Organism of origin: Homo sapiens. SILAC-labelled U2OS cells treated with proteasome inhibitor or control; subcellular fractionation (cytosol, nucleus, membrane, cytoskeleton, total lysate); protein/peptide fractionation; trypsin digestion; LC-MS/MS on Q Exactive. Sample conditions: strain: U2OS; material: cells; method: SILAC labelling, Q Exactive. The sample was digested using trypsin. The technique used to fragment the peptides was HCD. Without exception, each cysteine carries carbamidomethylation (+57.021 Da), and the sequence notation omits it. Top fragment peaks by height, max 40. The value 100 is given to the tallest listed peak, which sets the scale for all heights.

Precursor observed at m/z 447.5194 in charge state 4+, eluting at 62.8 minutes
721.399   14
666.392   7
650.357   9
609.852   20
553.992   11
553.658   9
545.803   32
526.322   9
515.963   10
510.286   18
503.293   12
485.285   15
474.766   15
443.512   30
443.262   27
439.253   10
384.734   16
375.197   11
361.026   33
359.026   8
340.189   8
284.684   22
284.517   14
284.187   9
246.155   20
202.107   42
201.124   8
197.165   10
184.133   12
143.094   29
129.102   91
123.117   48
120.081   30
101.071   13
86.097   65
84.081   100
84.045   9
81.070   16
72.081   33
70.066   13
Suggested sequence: KIDVLKAAVQAFKEAR (confidence 0.99)
Formula: C81H139N23O22 | Monoisotopic mass: 1786.0465 Da | Intensity explained: 58% | From protein: Serum response factor-binding protein 1 (SRFBP1, Q8NEF9)
Fragment annotation:
V immonium 72.081
E-18 immonium 84.045
K-17 immonium 84.081
L/I immonium 86.097
Q immonium 101.071
F immonium 120.081
y2 246.155
b3-17 340.189
y3 375.197
b4-17 439.253
precursor-17^4+ 443.262
precursor-17^4+ 13C 443.512
y8^2+ 474.766
y4-18 485.285
y4 503.293
y9^2+ 510.286
y14^3+ 515.963
y10^2+ 545.803
y15^3+ 553.658
y15^3+ 13C 553.992
y11^2+ 609.852
y5 650.357
y12^2+ 666.392
y6 721.399